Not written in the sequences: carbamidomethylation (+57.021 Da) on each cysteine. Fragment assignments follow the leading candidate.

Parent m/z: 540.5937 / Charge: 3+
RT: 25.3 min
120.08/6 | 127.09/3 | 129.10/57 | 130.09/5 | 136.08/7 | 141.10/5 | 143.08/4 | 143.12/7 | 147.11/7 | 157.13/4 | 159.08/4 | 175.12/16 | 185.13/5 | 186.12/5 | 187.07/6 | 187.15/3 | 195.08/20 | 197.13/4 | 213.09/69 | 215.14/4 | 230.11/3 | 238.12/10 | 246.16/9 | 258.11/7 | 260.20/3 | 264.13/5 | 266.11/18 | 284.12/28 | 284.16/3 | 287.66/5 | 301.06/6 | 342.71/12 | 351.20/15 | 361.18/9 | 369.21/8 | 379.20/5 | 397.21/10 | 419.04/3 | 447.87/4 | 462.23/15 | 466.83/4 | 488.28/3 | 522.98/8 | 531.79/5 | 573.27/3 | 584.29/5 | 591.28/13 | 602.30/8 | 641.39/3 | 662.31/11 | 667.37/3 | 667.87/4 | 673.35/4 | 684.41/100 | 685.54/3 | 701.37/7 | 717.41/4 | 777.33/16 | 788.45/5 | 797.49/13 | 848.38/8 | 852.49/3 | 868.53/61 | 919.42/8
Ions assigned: a2 129.10, y1 175.12, int(AAD) 258.11, y3 361.18, y4 462.23, y5-18 573.27, b6-18 584.29, y5 591.28, b6 602.30, y6 662.31, b7 701.37, y7 777.33, y8 848.38, y9 919.42
Possible sequences:
* VGACTIVAADAETADR [99%]
Elemental formula: C65H110N20O26S
Monoisotopic mass: 1618.7621 Da
Precursor error: -1.7 ppm
Intensity explained: 25%
Cleavages seen: 9 of 15
Measured neutral mass: 1618.759 Da
Order taken from the database: V1-I6, A14-D15

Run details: Digestion was done with trypsin. The peptide ions were fragmented by HCD; the mass spectrometer was LTQ Orbitrap Elite.